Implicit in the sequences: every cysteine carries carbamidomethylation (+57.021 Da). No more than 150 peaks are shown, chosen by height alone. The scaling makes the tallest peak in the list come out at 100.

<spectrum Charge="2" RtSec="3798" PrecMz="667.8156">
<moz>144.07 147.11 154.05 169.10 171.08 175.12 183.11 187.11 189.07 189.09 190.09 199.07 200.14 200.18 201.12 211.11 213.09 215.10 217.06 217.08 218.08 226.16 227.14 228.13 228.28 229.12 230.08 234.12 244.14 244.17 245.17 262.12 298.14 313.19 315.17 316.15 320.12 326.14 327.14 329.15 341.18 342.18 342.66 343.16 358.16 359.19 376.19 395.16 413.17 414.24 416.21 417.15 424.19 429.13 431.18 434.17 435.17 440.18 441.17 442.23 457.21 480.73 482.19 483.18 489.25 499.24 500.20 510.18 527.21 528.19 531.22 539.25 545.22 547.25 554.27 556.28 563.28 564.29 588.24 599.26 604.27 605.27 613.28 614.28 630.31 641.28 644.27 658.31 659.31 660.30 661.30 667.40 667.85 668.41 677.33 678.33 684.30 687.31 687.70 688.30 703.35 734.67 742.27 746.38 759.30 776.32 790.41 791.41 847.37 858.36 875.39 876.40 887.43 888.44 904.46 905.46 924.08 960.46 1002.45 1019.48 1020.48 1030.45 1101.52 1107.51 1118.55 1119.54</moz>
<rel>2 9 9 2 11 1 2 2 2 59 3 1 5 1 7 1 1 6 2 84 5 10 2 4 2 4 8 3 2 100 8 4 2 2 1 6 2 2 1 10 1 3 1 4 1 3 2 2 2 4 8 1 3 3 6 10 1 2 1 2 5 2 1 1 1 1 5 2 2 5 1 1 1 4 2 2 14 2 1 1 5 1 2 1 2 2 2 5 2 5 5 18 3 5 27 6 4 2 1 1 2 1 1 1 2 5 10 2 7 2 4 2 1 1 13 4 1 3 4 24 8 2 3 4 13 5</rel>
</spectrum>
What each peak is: y1 at 147.11 | internal VD-CO at 187.11 | a2 at 189.09 | a2+i at 190.09 | b2-H2O at 199.07 | internal NI-CO at 200.14 | internal EV-CO at 201.12 | internal EV-H2O at 211.11 | internal DP at 213.09 | internal VD at 215.10 | b2 at 217.08 | b2+i at 218.08 | y2-H2O at 226.16 | y2-NH3 at 227.14 | internal NI at 228.13 | internal EV at 229.12 | internal DN at 230.08 | internal NF-CO at 234.12 | y2 at 244.17 | y2+i at 245.17 | internal NF at 262.12 | b3-H2O at 298.14 | b3 at 316.15 | internal FGD at 320.12 | internal VDN at 329.15 | y3-H2O at 341.18 | internal NIN at 342.18 | internal DNI at 343.16 | y3 at 359.19 | b4-H2O at 413.17 | y4 at 416.21 | b4 at 431.18 | internal NFGD at 434.17 | internal NFGD+i at 435.17 | internal VDNI at 442.23 | internal DNIN at 457.21 | internal NINF at 489.25 | b5-H2O at 527.21 | b5-NH3 at 528.19 | b5 at 545.22 | y5 at 563.28 | y5+i at 564.29 | a6 at 630.31 | b6-NH3 at 641.28 | b6 at 658.31 | b6+i at 659.31 | y6-NH3 at 660.30 | y6 at 677.33 | y6+i at 678.33 | y7 at 790.41 | y7+i at 791.41 | y8-NH3 at 887.43 | y8-NH3+i at 888.44 | y8 at 904.46 | y8+i at 905.46 | y9-NH3 at 1002.45 | y9 at 1019.48 | y9+i at 1020.48 | y10-NH3 at 1101.52 | y10 at 1118.55
Top candidate: SEVDNINFGDPK (99%)
Modifications: none
Elemental formula: C57H87N15O22
Calculated monoisotopic mass: 1333.6150 Da
Mass error: +1.2 ppm
Protein match: Chymotrypsin inhibitor CI-8A (Q967V9)
Taxon: Bombyx mori
Observed mass: 1333.617 Da

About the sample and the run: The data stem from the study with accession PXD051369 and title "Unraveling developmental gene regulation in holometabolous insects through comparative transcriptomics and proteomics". Source organism: Bombyx mori. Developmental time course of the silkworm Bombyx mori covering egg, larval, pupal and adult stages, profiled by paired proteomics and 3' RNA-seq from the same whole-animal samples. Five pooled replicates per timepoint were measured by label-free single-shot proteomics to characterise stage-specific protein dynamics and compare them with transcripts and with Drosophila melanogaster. The sample: material: whole animal; time: pupa, day 3 post-pupation; stage: pupa. Proteins were proteolysed with trypsin. How were the spectra acquired? On Orbitrap Exploris 480, using HCD.